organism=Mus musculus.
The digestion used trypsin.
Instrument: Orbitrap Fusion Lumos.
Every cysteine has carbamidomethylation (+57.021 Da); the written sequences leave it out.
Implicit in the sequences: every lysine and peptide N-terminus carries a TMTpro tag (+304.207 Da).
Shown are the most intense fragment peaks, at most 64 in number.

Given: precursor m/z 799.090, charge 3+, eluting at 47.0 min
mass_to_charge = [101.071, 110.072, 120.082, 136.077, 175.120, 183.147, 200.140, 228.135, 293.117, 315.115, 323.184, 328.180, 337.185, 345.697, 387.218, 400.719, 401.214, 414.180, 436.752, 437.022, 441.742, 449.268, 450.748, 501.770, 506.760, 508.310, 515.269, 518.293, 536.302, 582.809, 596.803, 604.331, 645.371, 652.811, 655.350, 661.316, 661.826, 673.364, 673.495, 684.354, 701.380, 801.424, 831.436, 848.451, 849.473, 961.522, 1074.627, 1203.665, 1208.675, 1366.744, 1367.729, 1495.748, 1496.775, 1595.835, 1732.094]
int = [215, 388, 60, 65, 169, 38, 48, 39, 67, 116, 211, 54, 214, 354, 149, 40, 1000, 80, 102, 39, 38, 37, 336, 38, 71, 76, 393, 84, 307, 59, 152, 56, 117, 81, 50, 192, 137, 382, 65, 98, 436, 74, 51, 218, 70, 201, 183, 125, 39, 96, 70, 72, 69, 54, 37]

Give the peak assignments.
y1 +R: 175.120
y5: 604.331
y6 +P: 701.380
y7 +F: 848.451
y8 +L: 961.522
y9 +I: 1074.627
y10 +E: 1203.665
y11 +Y: 1366.744
y12 +E: 1495.748
b2 +GS: 449.268
b3 +S: 536.302
b4 +H: 673.364
b4²⁺: 337.185
b5 +Q: 801.424
b5²⁺: 401.214
b6²⁺ +V: 450.748
b7²⁺ +E: 515.269
b8²⁺ +Y: 596.803
b9²⁺ +E: 661.316
y6-NH3: 684.354
b3-H2O: 518.293
b4-H2O: 655.350
b4-H2O²⁺: 328.180
b6-H2O²⁺: 441.742
b7-NH3²⁺: 506.760
b9-NH3²⁺: 652.811
a3: 508.310
a4: 645.371
QV-CO internal: 200.140
QV internal: 228.135
EY internal: 293.117
PGC internal: 315.115
PGCV internal: 414.180
immonium Q: 101.071
immonium H: 110.072
immonium F: 120.082
immonium Y: 136.077

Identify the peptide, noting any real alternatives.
{"GSSHQVEYEILFPGCVLR": 0.99}

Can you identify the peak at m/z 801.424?
The m/z 801.424 peak is b5, meaning the first 5 residues (GSSHQ), charge 1+.

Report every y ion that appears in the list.
y1, y5, y6, y7, y8, y9, y10, y11 and y12.

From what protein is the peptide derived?
SEC14-like protein 2 (Sec14l2, Q99J08), residues 287 to 304; the same sequence is also encoded elsewhere (other genes: 1).

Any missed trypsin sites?
No missed cleavages.